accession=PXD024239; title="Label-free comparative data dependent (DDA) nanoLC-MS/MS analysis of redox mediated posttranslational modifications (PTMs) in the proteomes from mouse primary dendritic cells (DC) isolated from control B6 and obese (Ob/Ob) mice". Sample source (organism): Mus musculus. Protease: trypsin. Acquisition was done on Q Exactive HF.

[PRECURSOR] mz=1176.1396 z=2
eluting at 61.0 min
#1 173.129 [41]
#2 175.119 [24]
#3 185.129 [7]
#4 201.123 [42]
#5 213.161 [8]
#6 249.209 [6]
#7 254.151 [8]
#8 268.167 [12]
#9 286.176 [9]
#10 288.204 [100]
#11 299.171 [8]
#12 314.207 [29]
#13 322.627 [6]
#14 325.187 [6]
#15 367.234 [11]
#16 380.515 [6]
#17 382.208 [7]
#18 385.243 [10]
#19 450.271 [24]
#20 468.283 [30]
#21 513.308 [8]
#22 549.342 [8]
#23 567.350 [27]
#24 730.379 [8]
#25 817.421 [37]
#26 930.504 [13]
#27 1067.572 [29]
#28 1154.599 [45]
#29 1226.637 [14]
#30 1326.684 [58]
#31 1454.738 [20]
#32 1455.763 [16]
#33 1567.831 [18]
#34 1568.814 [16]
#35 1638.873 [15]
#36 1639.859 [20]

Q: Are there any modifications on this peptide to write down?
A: The answer is no.

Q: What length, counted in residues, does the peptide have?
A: Residues: 22.

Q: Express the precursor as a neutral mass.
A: Subtract 1.00728 from the m/z and multiply the result by 2: 2350.265 Da.

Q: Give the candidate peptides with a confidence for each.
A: TVLATVQALQTASHLSQQADLR, very high, 99%

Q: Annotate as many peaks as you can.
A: a2 = 173.129, y1 = 175.119, LA internal = 185.129, b2 = 201.123, VL internal = 213.161, LAT-H2O internal = 268.167, LAT internal = 286.176, y2 = 288.204, VQA internal = 299.171, b3 = 314.207, b4-H2O = 367.234, b4 = 385.243, b5-H2O = 468.283, b6-H2O = 567.350, y6 = 730.379, y7 = 817.421, y8 = 930.504, y9 = 1067.572, y10 = 1154.599, y12 = 1326.684, y13 = 1454.738, y14 = 1567.831, y15 = 1638.873

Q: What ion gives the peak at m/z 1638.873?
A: The m/z 1638.873 peak is y15, meaning the last 15 residues (ALQTASHLSQQADLR), charge 1+.

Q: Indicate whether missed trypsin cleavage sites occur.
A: None present.

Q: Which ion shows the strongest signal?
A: m/z 288.204 corresponds to y2, i.e. the last 2 residues (LR), charge 1+.

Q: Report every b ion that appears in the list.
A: b2, b3 and b4.